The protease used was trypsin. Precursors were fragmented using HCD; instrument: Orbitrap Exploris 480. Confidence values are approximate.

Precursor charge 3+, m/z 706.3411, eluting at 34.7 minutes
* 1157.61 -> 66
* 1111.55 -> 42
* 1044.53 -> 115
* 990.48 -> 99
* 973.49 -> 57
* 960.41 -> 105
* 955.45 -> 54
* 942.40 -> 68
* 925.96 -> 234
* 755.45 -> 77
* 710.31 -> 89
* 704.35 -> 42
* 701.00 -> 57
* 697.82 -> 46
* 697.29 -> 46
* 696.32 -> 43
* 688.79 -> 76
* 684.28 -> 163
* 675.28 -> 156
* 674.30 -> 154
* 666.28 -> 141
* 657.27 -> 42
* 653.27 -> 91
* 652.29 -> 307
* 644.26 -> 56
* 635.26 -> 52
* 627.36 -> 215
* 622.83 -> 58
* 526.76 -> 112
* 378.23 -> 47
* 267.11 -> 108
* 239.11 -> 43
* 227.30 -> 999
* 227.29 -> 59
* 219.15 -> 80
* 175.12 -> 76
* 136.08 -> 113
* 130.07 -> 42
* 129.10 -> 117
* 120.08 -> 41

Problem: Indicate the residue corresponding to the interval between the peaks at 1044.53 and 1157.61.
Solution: Gap of 113.08 observed, consistent with residue mass 113.08 for leucine or isoleucine (L/I).

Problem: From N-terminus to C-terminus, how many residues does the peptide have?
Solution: Number of residues: 18.

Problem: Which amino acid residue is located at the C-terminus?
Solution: Arginine (R).

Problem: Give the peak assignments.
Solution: immonium Y at 136.08, y1 at 175.12, a2 at 239.11, b2 at 267.11, y6(2+) at 378.23, y11(2+) at 622.83, y5 at 627.36, y12(2+) at 704.35, b6 at 710.31, y6 at 755.45, y16(2+) at 925.96, b8-H2O at 942.40, b8 at 960.41, y8 at 973.49, y17(2+) at 990.48, y9 at 1044.53, y10 at 1157.61

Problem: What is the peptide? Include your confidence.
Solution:
1. HESENLYSIACDKPQQVR: 99%

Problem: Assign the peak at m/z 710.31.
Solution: m/z: 710.31 | Ion: b6 | Description: the first 6 residues (HESENL), charge 1+

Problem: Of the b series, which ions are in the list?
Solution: b2, b6 and b8.

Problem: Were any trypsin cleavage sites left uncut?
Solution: There are none.

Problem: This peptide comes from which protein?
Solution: Collagen alpha-2(VI) chain (COL6A2, P12110), residues 767 to 784.